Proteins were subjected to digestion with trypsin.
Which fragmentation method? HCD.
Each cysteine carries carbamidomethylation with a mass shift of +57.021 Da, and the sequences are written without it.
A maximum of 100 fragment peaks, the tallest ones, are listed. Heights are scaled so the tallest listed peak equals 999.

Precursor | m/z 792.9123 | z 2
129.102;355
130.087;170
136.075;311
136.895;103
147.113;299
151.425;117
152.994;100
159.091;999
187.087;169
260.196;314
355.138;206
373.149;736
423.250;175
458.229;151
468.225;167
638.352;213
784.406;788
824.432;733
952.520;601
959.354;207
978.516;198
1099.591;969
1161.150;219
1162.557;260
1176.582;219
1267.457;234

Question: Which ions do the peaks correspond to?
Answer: 147.113 y1; 260.196 y2; 638.352 y5; 824.432 y6; 952.520 y7; 1099.591 y8; 373.149 b3; 1162.557 b9; 129.102 y1-H2O; 130.087 y1-NH3; 355.138 b3-H2O; 468.225 b4-H2O; 784.406 precursor-NH3++; 136.075 Y immonium; 159.091 W immonium

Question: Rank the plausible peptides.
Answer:
* EGWLFKWTNYIK, probability 99%

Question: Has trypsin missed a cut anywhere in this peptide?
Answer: Missed after K6; count 1.

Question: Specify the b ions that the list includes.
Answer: b3 and b9.

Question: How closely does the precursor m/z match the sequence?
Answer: The theoretical m/z is 792.9141, which gives an error of -2.3 ppm.